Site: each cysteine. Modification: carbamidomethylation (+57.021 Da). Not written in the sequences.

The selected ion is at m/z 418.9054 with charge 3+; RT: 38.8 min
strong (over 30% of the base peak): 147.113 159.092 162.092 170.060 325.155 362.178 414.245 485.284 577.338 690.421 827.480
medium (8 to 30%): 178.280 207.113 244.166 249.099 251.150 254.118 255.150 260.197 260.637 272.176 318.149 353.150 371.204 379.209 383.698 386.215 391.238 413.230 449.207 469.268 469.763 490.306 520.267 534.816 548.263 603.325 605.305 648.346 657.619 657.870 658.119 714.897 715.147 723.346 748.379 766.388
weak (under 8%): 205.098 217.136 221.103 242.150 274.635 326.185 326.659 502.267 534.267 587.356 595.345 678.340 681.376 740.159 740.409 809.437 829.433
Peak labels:
| m/z | ion |
|---|---|
| 147.113 | y1 |
| 260.197 | y2 |
| 391.238 | y3 |
| 490.306 | y4 |
| 577.338 | y5 |
| 690.421 | y6 |
| 827.480 | y7 |
| 414.245 | y7 2+ |
| 534.816 | y9 2+ |
| 469.268 | y8-H2O 2+ |
| 469.763 | y8-NH3 2+ |
| 548.263 | b4-NH3 |
| 274.635 | b4-NH3 2+ |
| 748.379 | b6-NH3 |
| 272.176 | a2 |
| 413.230 | prec-NH3 3+ |
| 318.149 | int. SVM |
| 379.209 | int. LQH |
| 159.092 | immonium W |
Best candidate: WLQHLSVMLK
Confidence: confident
Modified residues: none
Matched intensity: 36%
Observed mass: 1253.694 Da

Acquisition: Species in the dataset: Homo sapiens and Mus musculus. Sample details: genotype: JMJD5 catalytically dead mutant. Cleavage enzyme: trypsin. Fragmentation by HCD; spectra measured on Orbitrap Fusion Lumos.